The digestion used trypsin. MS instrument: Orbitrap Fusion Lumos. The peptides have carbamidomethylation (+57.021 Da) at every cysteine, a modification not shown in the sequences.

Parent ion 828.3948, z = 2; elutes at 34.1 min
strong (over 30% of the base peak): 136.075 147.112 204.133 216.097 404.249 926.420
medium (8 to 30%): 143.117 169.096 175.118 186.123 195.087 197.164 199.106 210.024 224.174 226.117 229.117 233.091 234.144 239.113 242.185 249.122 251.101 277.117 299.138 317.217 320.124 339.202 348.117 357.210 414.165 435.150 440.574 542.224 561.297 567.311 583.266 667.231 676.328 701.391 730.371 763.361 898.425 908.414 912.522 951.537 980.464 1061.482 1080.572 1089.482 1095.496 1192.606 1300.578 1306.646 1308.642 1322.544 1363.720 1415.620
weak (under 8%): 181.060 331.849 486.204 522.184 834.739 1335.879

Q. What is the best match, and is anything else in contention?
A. KLN[+0.9840]GFDSYYYSLGK (secure)

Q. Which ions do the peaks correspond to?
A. 147.112 y1+ | 204.133 y2+ | 317.217 y3+ | 404.249 y4+ | 567.311 y5+ | 730.371 y6+ | 980.464 y8+ | 1095.496 y9+ | 242.185 b2+ | 357.210 b3+ | 561.297 b5+ | 676.328 b6+ | 763.361 b7+ | 926.420 b8+ | 1089.482 b9+ | 186.123 y2-H2O+ | 224.174 b2-H2O+ | 339.202 b3-H2O+ | 908.414 b8-H2O+ | 1322.544 b11-NH3+ | 898.425 a8+ | 1061.482 a9+ | 229.117 internal LN[+0.9840] | 233.091 internal SY-H2O | 251.101 internal SY | 320.124 internal N[+0.9840]GF | 414.165 internal SYY | 435.150 internal N[+0.9840]GFD | 136.075 Y immonium

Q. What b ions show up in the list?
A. b2, b3, b5, b6, b7, b8 and b9.

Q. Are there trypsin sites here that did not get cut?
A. 1, on the C-terminal side of K1.

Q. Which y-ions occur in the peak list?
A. y1, y2, y3, y4, y5, y6, y8 and y9.

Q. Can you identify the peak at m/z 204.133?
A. The ion y2+ accounts for m/z 204.133: the last 2 residues (GK), charge 1+.